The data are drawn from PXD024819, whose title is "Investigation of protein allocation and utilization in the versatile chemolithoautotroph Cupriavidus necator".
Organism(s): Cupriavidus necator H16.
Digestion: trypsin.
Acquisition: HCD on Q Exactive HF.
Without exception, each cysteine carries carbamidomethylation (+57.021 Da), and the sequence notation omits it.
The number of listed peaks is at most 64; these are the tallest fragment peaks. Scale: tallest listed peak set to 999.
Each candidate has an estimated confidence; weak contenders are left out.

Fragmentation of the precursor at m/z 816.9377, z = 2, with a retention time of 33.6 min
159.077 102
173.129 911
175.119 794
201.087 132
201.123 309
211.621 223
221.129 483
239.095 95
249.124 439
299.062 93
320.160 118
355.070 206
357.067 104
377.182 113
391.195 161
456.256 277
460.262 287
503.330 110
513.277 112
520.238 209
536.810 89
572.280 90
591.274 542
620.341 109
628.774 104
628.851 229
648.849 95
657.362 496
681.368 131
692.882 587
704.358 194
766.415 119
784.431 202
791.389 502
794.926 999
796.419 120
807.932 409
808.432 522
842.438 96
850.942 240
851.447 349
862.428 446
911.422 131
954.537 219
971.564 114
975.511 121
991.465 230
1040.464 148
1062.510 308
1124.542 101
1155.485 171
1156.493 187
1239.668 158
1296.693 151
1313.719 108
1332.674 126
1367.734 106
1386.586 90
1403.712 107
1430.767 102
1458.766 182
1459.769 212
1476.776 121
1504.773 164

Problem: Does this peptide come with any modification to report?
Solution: No, nothing to report.

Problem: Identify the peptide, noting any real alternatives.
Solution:
* TFAGPSTGIIVERER, almost certain

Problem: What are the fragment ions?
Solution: int(TG) at 159.077; y1 at 175.119; a2 at 221.129; b2 at 249.124; b3 at 320.160; b4 at 377.182; y3 at 460.262; y9^2+ at 536.810; y4-NH3 at 572.280; y11-NH3^2+ at 620.341; y11^2+ at 628.851; y12-NH3^2+ at 648.849; y12^2+ at 657.362; y13^2+ at 692.882; y14^2+ at 766.415; y6-NH3 at 784.431; prec-H2O^2+ at 807.932; prec-NH3^2+ at 808.432; y8-NH3 at 954.537; y8 at 971.564; y11-NH3 at 1239.668; y12-NH3 at 1296.693; y12 at 1313.719; y13-NH3 at 1367.734; a14 at 1430.767; b14 at 1458.766; b14 isotope at 1459.769
Probable second peptide in the scan: TVSASDGEPVTASGNVEDIDSIRK/3 at m/z 816.40, with b2 at 201.123; y4 at 503.330; y8 at 975.511; y12 at 1332.674; y13 at 1403.712